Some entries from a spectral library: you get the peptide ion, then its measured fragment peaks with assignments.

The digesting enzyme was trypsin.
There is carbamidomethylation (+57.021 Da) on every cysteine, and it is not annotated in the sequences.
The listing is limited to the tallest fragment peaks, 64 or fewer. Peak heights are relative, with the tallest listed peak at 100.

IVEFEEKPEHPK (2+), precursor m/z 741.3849
  121.6168[3]
  126.0545[5]
  129.1019[43] y1-H2O
  141.3988[3]
  147.1127[14] y1
  167.0553[8]
  175.1183[4]
  185.1644[35] a2
  213.1599[25] b2
  226.1274[3]
  226.1550[19] y2-H2O
  229.1175[3] internal VE
  239.0935[5]
  240.1340[3]
  244.1650[100] y2
  255.5640[3]
  282.1436[5]
  299.0615[31]
  300.0593[6]
  331.1974[21]
  342.2001[8] b3
  344.9761[4]
  355.0658[5]
  359.0270[20]
  364.1619[4] internal PEH
  381.2232[6] y3
  505.2254[5] internal VEFE
  570.7861[17] y9^2
  589.3117[3] y5-H2O
  607.3189[20] y5
  620.2972[3]
  635.3040[20] y10^2
  668.3229[7] b11^2
  684.8423[14] y11^2
  708.8359[3]
  723.3644[23]
  732.3469[5]
  735.4066[5] y6
  864.4520[14] y7
  937.9514[5]
  993.5033[7] y8
  1026.4515[4]
  1110.5835[8]
  1140.5662[14] y9
  1238.6099[22] b10
  1269.6035[18] y10
Est. probability: 0.99

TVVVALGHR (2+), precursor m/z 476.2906
  70.0658[28]
  72.0814[76] immonium V
  74.0605[11] a1
  84.0449[9]
  84.0813[30]
  86.0969[100] immonium L/I
  87.0557[7]
  101.0712[13]
  102.0552[10]
  110.0714[12] immonium H
  119.0816[12]
  120.0808[32]
  129.1022[59]
  130.0862[19]
  136.0756[36]
  143.1177[31] internal VA-CO
  147.1127[38]
  155.0815[9]
  157.1333[6]
  171.1129[9] internal VA
  171.1490[15] internal VV-CO
  173.0928[8]
  173.1283[75] a2
  175.0869[8]
  175.1189[27] y1
  183.0761[7]
  185.1647[16]
  187.1075[10]
  187.1440[6]
  199.1442[10] internal VV
  199.1801[8]
  200.1024[11]
  201.1232[67] b2
  213.1600[9]
  215.1392[6]
  217.0804[6]
  219.1489[14]
  228.1336[6]
  235.1442[7]
  237.1218[6]
  260.1971[13]
  262.0864[7]
  274.1868[17]
  288.2026[12]
  300.1916[13] b3
  353.6415[30]
  369.1967[7] y3
  376.2339[6] y7^2
  381.7033[12]
  390.7113[8]
  482.2810[10] y4
  504.2833[6]
  553.3201[31] y5
  590.2843[6]
  607.3190[6]
  609.2206[7]
  652.3930[24] y6
  688.3655[7]
  689.3633[8]
  690.3564[10]
  706.2736[15]
  738.3411[7]
  751.4575[33] y7
  780.4157[8]
Est. probability: 0.99

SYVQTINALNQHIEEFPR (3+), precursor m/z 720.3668
  159.0914[12]
  173.1283[17]
  175.1191[18] y1
  185.1645[10]
  187.1441[11] internal TI-CO
  200.1393[9] internal VQ-CO
  201.1233[14]
  207.1128[53]
  213.0869[9]
  215.1386[9] internal TI
  216.0977[10]
  217.1349[11]
  223.1078[100] a2
  228.1339[29] internal VQ
  235.1073[21]
  251.1027[81] b2
  260.1975[10]
  267.1495[9]
  272.1721[18] y2
  299.1717[13] internal INA
  329.1823[10] internal VQT
  350.1698[13] b3
  419.2421[17] y3
  511.2546[9]
  548.2828[14] y4
  566.7869[9]
  569.2997[9]
  572.7899[16]
  573.2805[10]
  585.2903[10] y9^2
  598.3044[11]
  641.8248[10] y10^2
  668.3566[9] y11-H2O^2
  677.3365[34] y5
  677.8495[11]
  722.8951[9]
  725.8589[10] y12-NH3^2
  734.3734[44] y12^2
  780.4109[19]
  790.4122[21] y6
  790.9111[29] y13^2
  794.4135[13]
  796.3959[10]
  833.4219[15]
  841.4353[37] y14^2
  853.9393[26]
  865.4102[12]
  888.4476[31]
  896.4498[16] y15-H2O^2
  896.9547[28] y15-NH3^2
  905.4619[16] y15^2
  910.9609[23]
  927.4706[33] y7
  952.9742[10]
  955.0015[9] y16^2
  961.4877[55]
  1028.4630[16]
  1035.5103[14]
  1055.5222[14] y8
  1132.5626[14]
  1144.5743[10]
  1169.5708[32] y9
  1282.6466[11] y10
  1467.7261[12] y12
Est. probability: 0.99